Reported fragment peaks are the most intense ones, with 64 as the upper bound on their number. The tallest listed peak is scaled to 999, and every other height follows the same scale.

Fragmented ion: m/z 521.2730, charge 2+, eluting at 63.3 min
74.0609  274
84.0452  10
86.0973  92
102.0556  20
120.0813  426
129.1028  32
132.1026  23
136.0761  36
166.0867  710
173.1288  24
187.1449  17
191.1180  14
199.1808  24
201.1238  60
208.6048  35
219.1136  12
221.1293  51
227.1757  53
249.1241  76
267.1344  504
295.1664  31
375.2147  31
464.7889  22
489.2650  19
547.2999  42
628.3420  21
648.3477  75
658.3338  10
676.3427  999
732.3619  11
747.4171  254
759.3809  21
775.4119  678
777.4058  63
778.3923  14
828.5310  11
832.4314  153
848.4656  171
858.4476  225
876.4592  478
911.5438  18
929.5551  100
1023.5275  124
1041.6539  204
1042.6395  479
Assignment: FARATEVTF, 99%
Mass error: +2.3 ppm
Intensity explained: 76%
Species: Homo sapiens
Residues whose order the peaks leave open: F1-A2, A4-T5
Marked peaks:
74.0609  274 <T immonium>
84.0452  10 <E-H2O immonium>
86.0973  92 <n/a>
102.0556  20 <E immonium>
120.0813  426 <F immonium>
129.1028  32 <n/a>
132.1026  23 <n/a>
136.0761  36 <n/a>
166.0867  710 <y1>
173.1288  24 <internal-VT-CO>
187.1449  17 <n/a>
191.1180  14 <a2>
199.1808  24 <n/a>
201.1238  60 <internal-VT>
208.6048  35 <n/a>
219.1136  12 <b2>
221.1293  51 <n/a>
227.1757  53 <n/a>
249.1241  76 <y2-H2O>
267.1344  504 <y2>
295.1664  31 <n/a>
375.2147  31 <b3>
464.7889  22 <n/a>
489.2650  19 <n/a>
547.2999  42 <b5>
628.3420  21 <n/a>
648.3477  75 <a6>
658.3338  10 <b6-H2O>
676.3427  999 <b6>
732.3619  11 <n/a>
747.4171  254 <a7>
759.3809  21 <n/a>
775.4119  678 <b7>
777.4058  63 <n/a>
778.3923  14 <n/a>
828.5310  11 <n/a>
832.4314  153 <n/a>
848.4656  171 <a8>
858.4476  225 <b8-H2O>
876.4592  478 <b8>
911.5438  18 <n/a>
929.5551  100 <n/a>
1023.5275  124 <n/a>
1041.6539  204 <n/a>
1042.6395  479 <n/a>

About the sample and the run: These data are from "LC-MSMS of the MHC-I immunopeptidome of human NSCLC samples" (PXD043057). Biological source: Homo sapiens. The sample: material: lung tumor tissue; clinical group: non-small cell lung carcinoma; extract: MHC class I immunoprecipitation (W6/32), eluted peptides. Was there a digestion step? No, the peptides were measured without protease treatment. Which instrument? orbitrap.